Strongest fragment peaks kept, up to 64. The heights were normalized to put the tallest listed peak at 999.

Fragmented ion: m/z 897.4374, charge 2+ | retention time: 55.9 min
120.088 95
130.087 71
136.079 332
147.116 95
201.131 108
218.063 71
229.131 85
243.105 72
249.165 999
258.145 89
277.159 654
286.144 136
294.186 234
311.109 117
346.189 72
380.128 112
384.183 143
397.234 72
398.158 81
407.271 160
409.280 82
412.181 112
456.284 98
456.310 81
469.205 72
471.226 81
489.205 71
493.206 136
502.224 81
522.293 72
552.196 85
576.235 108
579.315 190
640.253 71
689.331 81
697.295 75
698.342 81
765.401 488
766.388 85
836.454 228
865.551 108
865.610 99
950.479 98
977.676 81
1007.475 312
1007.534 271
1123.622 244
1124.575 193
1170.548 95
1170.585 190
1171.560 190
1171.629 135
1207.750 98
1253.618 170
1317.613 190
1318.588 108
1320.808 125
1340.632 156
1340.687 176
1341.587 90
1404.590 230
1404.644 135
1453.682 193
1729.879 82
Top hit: YLLSM(ox)YGNAWGDLFK
Conf.: 99%
Chemical formula: C85H120N18O23S | Precursor error: +6.0 ppm | Share of listed intensity explained: 50% | Bond coverage: 13 of 14 | Observed mass: 1792.860 Da | Order taken from the database: Y1-L2
Fragment assignments: 130.09 y1-NH3+ | 136.08 a1+ | 147.12 y1+ | 249.17 a2+ | 277.16 b2+ | 286.14 int. GDL | 294.19 y2+ | 311.11 int. M(ox)Y | 407.27 y3+ | 522.29 y4+ | 579.32 y5+ | 765.40 y6+ | 836.45 y7+ | 950.48 y8+ | 1007.48 y9+ | 1170.55 y10+ | 1253.62 y11-CH4SO+ | 1317.61 y11+ | 1340.63 y12-CH4SO+ | 1404.64 y12+

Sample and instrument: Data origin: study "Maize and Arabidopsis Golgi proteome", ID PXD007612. Species in the dataset: Arabidopsis thaliana and Zea mays. The peptides come from proteins digested with trypsin. The experiment used TripleTOF 5600 as its mass spectrometer.